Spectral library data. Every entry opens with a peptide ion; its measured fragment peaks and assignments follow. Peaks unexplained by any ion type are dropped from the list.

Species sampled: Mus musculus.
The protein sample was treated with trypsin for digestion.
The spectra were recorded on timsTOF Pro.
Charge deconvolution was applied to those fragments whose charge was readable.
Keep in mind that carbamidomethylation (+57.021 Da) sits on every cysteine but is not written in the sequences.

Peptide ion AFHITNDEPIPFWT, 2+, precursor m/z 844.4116
306.143	8	y2
356.169	10	b3
469.253	14	b4
513.243	8	b9++
532.257	14	y4-H2O
550.264	100	y4
570.303	6	b5
641.342	8	int PIPFW
784.886	6	b13++
799.371	26	b7
928.412	57	b8
1025.457	9	b9
1138.550	91	b10
1382.675	27	b12
Certainty: confident, 99%